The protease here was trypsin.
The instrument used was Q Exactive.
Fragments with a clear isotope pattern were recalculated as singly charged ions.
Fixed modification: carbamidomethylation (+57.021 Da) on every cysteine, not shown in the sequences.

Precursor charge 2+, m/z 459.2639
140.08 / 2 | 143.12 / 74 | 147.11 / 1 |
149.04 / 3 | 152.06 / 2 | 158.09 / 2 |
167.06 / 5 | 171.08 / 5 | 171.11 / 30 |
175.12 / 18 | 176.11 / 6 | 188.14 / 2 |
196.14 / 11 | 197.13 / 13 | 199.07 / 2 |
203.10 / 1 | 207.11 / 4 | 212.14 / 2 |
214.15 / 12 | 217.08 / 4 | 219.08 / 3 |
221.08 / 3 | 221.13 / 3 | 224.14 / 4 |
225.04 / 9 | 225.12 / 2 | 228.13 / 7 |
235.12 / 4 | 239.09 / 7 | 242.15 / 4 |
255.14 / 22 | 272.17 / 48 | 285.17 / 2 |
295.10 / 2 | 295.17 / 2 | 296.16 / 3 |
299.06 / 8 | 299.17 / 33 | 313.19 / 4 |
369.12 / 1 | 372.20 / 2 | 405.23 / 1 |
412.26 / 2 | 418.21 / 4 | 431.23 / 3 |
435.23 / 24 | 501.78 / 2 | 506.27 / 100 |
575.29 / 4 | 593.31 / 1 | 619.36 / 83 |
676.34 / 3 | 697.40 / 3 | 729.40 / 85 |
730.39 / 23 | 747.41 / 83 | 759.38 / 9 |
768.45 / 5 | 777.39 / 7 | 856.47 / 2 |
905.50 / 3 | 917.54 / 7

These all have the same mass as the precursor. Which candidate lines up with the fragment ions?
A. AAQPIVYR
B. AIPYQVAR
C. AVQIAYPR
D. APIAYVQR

Which one? C, AVQIAYPR. Matching the b and y ions to the spectrum gives 1 for A, 1 for B, 9 for C and 1 for D.

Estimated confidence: firm
Marked peaks: y1+ = 175.12; y2+ = 272.17; y3+ = 435.23; y4+ = 506.27; y5+ = 619.36; y6+ = 747.41; b2+ = 171.11; b3+ = 299.17; b4+ = 412.26; y1-NH3+ = 158.09; y2-NH3+ = 255.14; y3-NH3+ = 418.21; y6-NH3+ = 730.39; a2+ = 143.12; int QI-CO = 214.15; int VQ = 228.13; int QI = 242.15; int QIA = 313.19